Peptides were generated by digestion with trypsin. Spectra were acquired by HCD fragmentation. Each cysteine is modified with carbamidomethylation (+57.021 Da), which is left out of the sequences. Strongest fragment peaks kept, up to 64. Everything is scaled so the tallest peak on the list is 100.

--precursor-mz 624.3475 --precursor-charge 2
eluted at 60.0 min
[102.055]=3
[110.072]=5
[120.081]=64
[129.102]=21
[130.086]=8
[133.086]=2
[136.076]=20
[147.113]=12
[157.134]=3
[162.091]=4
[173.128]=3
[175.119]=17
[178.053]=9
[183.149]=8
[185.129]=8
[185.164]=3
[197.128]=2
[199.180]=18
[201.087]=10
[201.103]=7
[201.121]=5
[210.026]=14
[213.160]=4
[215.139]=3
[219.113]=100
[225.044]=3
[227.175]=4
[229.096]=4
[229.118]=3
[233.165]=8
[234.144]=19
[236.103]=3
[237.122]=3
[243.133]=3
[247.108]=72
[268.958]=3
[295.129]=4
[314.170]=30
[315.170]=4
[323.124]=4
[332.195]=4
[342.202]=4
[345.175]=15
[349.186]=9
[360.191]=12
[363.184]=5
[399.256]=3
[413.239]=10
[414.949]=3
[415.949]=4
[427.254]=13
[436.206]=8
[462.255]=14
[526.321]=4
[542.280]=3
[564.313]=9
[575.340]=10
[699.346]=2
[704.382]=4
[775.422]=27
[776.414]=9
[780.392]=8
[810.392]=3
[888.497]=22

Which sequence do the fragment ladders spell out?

Converting the precursor at m/z 624.3475 (2+) to neutral mass gives 1246.680 Da.

y ions, from the C-terminus, starting at water plus a proton (19.018):
y1 147.113: +128.095 = K
y2 234.144: +87.031 = S
y3 363.184: +129.040 = E
y4 462.255: +99.071 = V
y5 575.340: +113.085 = L/I
y6 704.382: +129.042 = E
y7 775.422: +71.040 = A
y8 888.497: +113.075 = L/I
Between the last y ion and the whole peptide (MH+): 359.19 = an unresolved gap

b-ion ladder, read starting at the N-terminus, from a single proton (1.007):
b2 247.108: +246.101 = tentatively M(+15.99) + V, order unknown
b3 360.191: +113.083 = L/I

Result: [246.101]LLAELVESK, incomplete where a mass is shown. Any L could be I.

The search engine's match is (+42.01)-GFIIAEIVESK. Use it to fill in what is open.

246.101: (+42.01)-GF, 246.100 by calculation
Peptide mass: 1246.681 Da (calculated).

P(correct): 0.99
Fragment ions: 102.055: immonium E; 120.081: immonium F; 129.102: y(1)-H2O; 130.086: y(1)-NH3; 147.113: y(1); 157.134: internal IA-CO; 185.129: internal IA; 185.164: internal IV-CO; 199.180: internal II-CO; 201.087: internal AE; 201.121: internal VE-CO; 213.160: internal IV; 215.139: internal EI-CO; 219.113: a(2); 227.175: internal II; 229.096: b(2)-H2O; 229.118: internal VE; 234.144: y(2); 243.133: internal EI; 247.108: b(2); 314.170: internal IAE; 332.195: a(3); 342.202: internal EIV; 345.175: y(3)-H2O; 360.191: b(3); 363.184: y(3); 413.239: internal AEIV; 427.254: internal IIAE; 462.255: y(4); 575.340: y(5); 704.382: y(6); 775.422: y(7); 888.497: y(8)